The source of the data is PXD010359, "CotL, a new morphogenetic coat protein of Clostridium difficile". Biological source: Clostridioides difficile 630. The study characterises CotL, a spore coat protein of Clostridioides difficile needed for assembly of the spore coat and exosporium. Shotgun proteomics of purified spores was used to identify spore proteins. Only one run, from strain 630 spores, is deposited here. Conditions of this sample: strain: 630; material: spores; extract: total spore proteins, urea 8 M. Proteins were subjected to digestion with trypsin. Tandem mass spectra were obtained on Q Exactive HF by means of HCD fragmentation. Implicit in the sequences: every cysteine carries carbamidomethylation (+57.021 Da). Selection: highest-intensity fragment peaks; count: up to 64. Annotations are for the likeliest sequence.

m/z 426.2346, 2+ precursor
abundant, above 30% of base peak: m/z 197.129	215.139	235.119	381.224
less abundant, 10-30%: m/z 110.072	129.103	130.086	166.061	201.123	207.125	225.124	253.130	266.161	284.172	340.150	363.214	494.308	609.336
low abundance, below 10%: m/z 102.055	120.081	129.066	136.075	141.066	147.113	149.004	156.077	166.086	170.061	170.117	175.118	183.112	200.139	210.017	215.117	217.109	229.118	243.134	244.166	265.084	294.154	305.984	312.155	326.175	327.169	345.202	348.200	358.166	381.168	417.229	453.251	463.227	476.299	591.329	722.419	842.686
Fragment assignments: 102.055 a1, 110.072 immonium H, 129.103 y1-H2O, 130.086 y1-NH3, 147.113 y1, 201.123 internal LD-CO, 207.125 internal PH-CO, 215.139 a2, 225.124 b2-H2O, 229.118 internal LD, 235.119 internal PH, 243.134 b2, 266.161 y2-H2O, 284.172 y2, 340.150 b3-H2O, 348.200 internal IPH, 363.214 y3-H2O, 381.224 y3, 417.229 parent-H2O++, 463.227 internal DIPH, 476.299 y4-H2O, 494.308 y4, 591.329 y5-H2O, 609.336 y5, 722.419 y6
Ranked matches:
- ELDIPHK (prob. 0.99)
Mods: none; Formula: C38H62N10O12; Matched intensity: 75%; Cleavages seen: 6 of 6; Taxon: Clostridioides difficile; Measured neutral mass: 850.455 Da